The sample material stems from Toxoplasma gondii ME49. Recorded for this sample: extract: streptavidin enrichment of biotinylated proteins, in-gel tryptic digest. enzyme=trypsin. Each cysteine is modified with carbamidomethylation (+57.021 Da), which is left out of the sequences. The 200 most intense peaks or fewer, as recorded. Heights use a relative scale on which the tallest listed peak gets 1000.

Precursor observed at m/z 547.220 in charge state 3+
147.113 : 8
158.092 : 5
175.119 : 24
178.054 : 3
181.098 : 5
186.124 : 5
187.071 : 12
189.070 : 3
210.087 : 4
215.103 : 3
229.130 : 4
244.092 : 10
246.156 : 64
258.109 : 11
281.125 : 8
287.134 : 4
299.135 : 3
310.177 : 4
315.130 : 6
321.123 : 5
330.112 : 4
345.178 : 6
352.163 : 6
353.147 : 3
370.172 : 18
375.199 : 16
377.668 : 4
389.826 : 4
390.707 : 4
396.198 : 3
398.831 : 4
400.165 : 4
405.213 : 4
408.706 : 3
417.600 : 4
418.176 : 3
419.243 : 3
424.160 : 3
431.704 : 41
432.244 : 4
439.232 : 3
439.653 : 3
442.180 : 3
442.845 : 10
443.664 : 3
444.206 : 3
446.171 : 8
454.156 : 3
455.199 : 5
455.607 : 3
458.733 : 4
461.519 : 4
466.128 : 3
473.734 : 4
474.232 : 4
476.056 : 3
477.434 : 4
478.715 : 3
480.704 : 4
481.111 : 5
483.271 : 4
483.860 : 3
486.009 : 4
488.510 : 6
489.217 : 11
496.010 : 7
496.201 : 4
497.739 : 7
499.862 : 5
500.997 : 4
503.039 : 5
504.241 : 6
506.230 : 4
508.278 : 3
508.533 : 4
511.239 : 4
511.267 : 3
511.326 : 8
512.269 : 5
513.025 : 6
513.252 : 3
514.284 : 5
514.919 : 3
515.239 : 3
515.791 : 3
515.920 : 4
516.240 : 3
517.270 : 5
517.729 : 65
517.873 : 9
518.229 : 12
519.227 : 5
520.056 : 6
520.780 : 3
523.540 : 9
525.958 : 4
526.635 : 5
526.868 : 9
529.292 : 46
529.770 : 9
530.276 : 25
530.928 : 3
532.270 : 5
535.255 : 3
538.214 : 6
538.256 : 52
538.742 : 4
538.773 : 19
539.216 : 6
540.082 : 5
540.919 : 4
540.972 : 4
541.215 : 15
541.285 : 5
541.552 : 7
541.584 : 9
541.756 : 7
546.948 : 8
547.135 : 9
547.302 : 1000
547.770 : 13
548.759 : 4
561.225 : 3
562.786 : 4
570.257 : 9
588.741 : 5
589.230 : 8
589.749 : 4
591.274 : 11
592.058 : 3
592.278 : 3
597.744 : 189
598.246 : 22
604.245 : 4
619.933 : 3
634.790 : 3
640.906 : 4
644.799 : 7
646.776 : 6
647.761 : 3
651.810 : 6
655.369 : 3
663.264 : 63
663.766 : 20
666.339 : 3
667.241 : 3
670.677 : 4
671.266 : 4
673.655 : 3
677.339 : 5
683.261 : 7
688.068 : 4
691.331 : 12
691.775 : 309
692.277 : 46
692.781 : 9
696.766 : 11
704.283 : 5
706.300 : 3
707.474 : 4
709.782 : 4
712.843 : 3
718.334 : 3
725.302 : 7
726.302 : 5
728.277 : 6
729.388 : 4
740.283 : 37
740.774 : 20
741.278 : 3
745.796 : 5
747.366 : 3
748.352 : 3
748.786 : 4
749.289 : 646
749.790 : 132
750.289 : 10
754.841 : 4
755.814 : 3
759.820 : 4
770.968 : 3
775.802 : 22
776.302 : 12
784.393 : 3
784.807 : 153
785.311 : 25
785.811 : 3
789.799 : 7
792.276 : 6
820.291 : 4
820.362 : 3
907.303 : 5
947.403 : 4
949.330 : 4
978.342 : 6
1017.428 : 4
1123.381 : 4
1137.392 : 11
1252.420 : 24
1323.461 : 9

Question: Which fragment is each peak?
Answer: 749.289 (y13 2+); 691.775 (y12 2+); 597.744 (y10 2+); 784.807 (y14 2+); 749.790 (y13 2+ 13C); 517.729 (y9 2+); 246.156 (y2); 663.264 (y11 2+); 692.277 (y12 2+ 13C); 431.704 (y7 2+); 740.283 (y13-H2O 2+); 785.311 (y14 2+ 13C); 175.119 (y1); 598.246 (y10 2+ 13C); 775.802 (y14-H2O 2+); 740.774 (y13-NH3 2+); 663.766 (y11 2+ 13C); 375.199 (y3); 541.215 (precursor-H2O 3+); 518.229 (y9 2+ 13C); 776.302 (y14-H2O 2+ 13C); 187.071 (AD internal); 489.217 (y8 2+); 258.109 (b3); 591.274 (y5); 750.289 (y13 2+ 13C2); 244.092 (ADG internal); 523.540 (y14 3+); 692.781 (y12 2+ 13C2); 446.171 (b5); 589.230 (y10-NH3 2+); 683.261 (y12-NH3 2+); 541.552 (precursor-H2O 3+ 13C); 504.241 (y4); 315.130 (b4); 588.741 (y10-H2O 2+); 499.862 (y13 3+); 158.092 (y1-NH3); 1017.428 (y9-NH3); 461.519 (y12 3+); 480.704 (y8-NH3 2+); 229.130 (y2-NH3); 287.134 (y5-H2O 2+); 706.300 (y6); 189.070 (GM internal); 418.176 (a5); 592.278 (y5 13C); 741.278 (y13-NH3 2+ 13C); 785.811 (y14 2+ 13C2)

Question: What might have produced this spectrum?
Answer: AADGMCGDRDSEEAR
Reliability: 0.99